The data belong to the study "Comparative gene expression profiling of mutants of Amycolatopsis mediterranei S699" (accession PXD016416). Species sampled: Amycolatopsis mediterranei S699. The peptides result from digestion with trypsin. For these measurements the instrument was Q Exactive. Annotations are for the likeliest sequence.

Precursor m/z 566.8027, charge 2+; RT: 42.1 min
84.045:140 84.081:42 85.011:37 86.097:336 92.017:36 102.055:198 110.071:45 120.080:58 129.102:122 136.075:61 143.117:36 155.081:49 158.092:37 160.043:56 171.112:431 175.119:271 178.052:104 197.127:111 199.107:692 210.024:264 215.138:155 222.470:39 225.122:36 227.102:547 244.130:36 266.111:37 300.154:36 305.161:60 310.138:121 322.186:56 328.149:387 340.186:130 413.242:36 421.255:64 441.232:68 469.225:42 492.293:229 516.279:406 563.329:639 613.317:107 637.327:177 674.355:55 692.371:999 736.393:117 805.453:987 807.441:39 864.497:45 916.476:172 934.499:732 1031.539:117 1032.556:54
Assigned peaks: 175.12 [y1 +R]; 322.19 [y2 +F]; 421.26 [y3 +V]; 492.29 [y4 +A]; 563.33 [y5 +A]; 692.37 [y6 +E]; 805.45 [y7 +L]; 934.50 [y8 +E]; 516.28 [y9^2 +P]; 199.11 [b2 +TP]; 328.15 [b3 +E]; 441.23 [b4 +L]; 158.09 [y1-NH3]; 305.16 [y2-NH3]; 674.36 [y6-H2O]; 310.14 [b3-H2O]; 171.11 [a2]; 300.15 [a3]; 413.24 [a4]; 227.10 [int. PE]; 340.19 [int. PEL]; 469.23 [int. PELE]; 84.05 [E-H2O immonium]; 86.10 [L/I immonium]; 102.06 [E immonium]; 120.08 [F immonium]
Peptide call: TPELEAAVFR 0.99
Modifications: none
Monoisotopic mass: 1131.5924 Da
Precursor mass error: -1.4 ppm
Source protein: biotin carboxylase (RAM_21220, A0A9R0NY31)
Protein positions: 806-815
Organism: Amycolatopsis mediterranei
Precursor neutral mass: 1131.591 Da